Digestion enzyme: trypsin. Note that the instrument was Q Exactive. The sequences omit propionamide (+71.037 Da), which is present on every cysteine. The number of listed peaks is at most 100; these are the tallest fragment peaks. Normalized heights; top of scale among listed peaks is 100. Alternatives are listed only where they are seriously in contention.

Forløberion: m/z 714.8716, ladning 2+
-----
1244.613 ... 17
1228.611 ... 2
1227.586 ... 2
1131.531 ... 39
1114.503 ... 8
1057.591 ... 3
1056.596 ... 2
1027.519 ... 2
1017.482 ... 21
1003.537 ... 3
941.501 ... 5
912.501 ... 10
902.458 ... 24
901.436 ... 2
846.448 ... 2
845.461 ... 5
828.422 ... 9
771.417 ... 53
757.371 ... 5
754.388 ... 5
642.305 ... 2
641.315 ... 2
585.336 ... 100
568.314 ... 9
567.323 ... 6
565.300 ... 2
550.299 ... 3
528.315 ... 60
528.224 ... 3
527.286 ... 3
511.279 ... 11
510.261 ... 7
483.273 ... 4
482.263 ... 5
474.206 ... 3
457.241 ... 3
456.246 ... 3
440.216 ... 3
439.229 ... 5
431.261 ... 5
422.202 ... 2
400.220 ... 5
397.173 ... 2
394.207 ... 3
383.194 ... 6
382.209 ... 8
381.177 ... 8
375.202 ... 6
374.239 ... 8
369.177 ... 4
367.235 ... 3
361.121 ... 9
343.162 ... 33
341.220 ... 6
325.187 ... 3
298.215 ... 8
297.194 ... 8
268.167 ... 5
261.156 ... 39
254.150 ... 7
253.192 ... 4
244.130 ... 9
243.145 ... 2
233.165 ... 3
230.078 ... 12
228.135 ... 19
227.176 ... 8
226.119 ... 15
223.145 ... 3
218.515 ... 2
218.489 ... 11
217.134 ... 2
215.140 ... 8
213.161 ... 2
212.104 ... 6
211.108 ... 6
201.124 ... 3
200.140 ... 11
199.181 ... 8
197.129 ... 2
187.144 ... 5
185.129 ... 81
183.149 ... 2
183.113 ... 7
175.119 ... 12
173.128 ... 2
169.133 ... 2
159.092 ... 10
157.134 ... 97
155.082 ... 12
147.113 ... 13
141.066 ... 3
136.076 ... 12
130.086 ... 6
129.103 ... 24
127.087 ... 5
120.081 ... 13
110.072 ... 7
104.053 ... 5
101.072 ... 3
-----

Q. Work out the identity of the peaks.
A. 147.11: y1 +K, 261.16: y2 +N, 374.24: y3 +L, 431.26: y4 +G, 528.32: y5 +P, 585.34: y6 +G, 771.42: y7 +W, 902.46: y8 +M, 1017.48: y9 +D, 1131.53: y10 +N, 1244.61: y11 +L, 185.13: b2 +AL, 298.22: b3 +L, 527.29: b5 +ND, 129.10: y1-18, 130.09: y1-17, 243.15: y2-18, 244.13: y2-17, 568.31: y6-17, 754.39: y7-17, 1114.50: y10-17, 1227.59: y11-17, 510.26: b5-17, 157.13: a2, 127.09: int. GP-28, 155.08: int. GP, 199.18: int. LL-28, 200.14: int. LN-28, 212.10: int. GPG, 227.18: int. LL, 228.14: int. LN, 230.08: int. ND, 268.17: int. PGL, 325.19: int. GPGL, 341.22: int. LLN, 343.16: int. LND, 361.12: int. NDM, 382.21: int. PGLN, 456.25: int. LLND, 474.21: int. LNDM, 104.05: imm. M, 159.09: imm. W

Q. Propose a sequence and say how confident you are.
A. ALLNDMWGPGLNK, 0.99

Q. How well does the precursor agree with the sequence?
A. The mass error is +3.9 ppm, as the calculated m/z is 714.8688.